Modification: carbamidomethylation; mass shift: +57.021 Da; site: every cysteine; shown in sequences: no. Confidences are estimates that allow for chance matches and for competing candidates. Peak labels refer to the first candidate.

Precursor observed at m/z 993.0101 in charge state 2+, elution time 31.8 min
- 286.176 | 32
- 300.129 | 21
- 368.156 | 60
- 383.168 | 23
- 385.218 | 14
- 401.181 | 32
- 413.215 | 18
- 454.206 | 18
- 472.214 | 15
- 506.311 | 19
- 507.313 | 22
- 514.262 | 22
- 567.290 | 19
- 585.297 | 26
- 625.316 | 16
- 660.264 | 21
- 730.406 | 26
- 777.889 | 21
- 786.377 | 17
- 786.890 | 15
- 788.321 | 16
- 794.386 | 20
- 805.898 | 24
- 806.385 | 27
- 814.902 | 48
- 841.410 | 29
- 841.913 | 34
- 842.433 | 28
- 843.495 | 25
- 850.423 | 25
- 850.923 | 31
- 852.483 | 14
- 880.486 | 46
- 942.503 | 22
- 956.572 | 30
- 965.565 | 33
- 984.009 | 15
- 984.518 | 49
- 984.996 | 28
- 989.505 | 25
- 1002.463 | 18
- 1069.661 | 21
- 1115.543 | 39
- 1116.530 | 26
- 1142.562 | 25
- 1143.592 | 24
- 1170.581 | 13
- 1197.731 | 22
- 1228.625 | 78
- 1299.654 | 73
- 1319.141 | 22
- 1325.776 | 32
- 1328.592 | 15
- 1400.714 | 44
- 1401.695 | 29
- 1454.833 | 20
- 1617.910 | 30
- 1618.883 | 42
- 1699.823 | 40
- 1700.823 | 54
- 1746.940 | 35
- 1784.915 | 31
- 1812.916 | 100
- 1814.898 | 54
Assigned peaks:
b_3: 368.156
b_5: 660.264
y_6: 730.406
b_6: 788.321
y_7: 843.495
y_15^2+: 942.503
y_8: 956.572
prec-H2O^2+: 984.009
prec-NH3^2+: 984.518
y_9: 1069.661
b_9: 1142.562
y_10: 1197.731
y_11: 1325.776
y_12: 1454.833
y_13: 1617.910
y_14: 1746.940
Shortlist:
- THEYEQQLIIEEAILR: strong
Molecular formula: C88H141N23O29
Cleavages seen: 10 of 15
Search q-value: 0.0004
From protein: oxoglutarate dehydrogenase (succinyl-transferring) (sucA, Q1CZK3)
Protein's organism: Myxococcus xanthus
Observed mass: 1984.006 Da

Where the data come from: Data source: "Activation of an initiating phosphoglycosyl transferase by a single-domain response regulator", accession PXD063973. Species of origin: Myxococcus xanthus DK 1622. Sample details: strain: DK1622 background; material: cells. Digestion of the proteins employed trypsin. Setup: Orbitrap Exploris 480, HCD.